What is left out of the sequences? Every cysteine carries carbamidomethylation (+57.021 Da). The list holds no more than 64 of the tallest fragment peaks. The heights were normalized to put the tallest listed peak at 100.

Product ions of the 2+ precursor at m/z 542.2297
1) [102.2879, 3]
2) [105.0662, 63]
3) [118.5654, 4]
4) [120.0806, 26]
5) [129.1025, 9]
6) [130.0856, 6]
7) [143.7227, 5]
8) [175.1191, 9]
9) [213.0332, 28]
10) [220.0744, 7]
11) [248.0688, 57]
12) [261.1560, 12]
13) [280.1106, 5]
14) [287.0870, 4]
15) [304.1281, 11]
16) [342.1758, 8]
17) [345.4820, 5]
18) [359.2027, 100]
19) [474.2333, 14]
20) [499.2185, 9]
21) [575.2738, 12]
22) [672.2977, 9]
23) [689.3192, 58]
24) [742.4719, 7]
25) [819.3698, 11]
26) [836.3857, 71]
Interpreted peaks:
- F immonium, 120.0806
- y1, 175.1191
- a2, 220.0744
- b2, 248.0688
- y3-NH3, 342.1758
- y3, 359.2027
- y4, 474.2333
- y5, 575.2738
- y6-NH3, 672.2977
- y6, 689.3192
- y7-NH3, 819.3698
- y7, 836.3857
Peptide matches:
1) SCFNTDPSR | 99%
Modifications: only the fixed ones; Chemical formula: C43H66N14O17S; Intensity explained: 69%; Bond coverage: 6 of 8; Source protein: Dynein axonemal heavy chain 7 (Dhc36C, A0A6H2EJG3); Protein positions: 2228-2236; Taxon: Drosophila melanogaster; Residues the ladder does not order: S1-C2, P7-S8

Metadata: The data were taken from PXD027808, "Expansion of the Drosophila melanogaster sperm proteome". Sample source (organism): Drosophila melanogaster. Recorded for this sample: strain: w1118; material: sperm from seminal vesicles; time: 7 days old; medium: cornmeal medium. enzyme=trypsin. Instrument used: Q Exactive.